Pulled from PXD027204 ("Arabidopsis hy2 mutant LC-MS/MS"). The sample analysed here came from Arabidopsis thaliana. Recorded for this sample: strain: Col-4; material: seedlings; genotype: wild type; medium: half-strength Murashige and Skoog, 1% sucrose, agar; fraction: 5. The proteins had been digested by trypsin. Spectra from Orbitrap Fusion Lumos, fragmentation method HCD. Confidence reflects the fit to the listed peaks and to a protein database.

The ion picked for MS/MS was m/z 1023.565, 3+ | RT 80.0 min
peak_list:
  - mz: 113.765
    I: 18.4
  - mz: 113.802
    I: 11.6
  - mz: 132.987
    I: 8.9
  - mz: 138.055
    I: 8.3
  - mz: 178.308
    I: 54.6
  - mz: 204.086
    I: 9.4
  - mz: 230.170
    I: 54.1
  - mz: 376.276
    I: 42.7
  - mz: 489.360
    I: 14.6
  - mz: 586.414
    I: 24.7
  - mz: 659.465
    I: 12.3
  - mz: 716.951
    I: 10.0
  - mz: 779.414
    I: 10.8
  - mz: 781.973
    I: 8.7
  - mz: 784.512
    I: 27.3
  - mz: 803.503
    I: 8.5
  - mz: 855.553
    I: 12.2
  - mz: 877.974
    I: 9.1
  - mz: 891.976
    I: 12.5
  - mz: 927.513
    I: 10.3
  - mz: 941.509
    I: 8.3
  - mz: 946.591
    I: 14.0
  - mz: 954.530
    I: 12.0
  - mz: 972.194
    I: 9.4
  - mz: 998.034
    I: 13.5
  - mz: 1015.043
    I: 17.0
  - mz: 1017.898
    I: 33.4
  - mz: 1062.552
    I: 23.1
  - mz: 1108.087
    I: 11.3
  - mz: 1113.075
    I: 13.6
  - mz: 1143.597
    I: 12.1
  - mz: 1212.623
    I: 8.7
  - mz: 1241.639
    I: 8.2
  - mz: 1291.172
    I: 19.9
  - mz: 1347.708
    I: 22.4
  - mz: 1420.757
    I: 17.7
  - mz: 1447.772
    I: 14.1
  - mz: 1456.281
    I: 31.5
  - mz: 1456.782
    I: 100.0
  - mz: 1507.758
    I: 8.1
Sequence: (+229.16)-K(+229.16)SEETESEEEK(+229.16)ETWGLLK(+229.16)
Probability: 90%
Runners-up: none
Mods: a TMT 6/10/11-plex tag on the N-terminus, a TMT 6/10/11-plex tag on K1, a TMT 6/10/11-plex tag on K11 and a TMT 6/10/11-plex tag on K18
Molecular formula: C124[13C]16H226N26[15N]4O45
Calculated mass: 3067.6737 Da
Intensity explained: 27%
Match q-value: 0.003
Marked peaks:
376.28: y1
489.36: y2
659.47: y4
946.59: y6
716.95: y8++
1241.64: y17++
803.50: b3
1507.76: b9
1017.90: parent-NH3+++
230.17: whole tag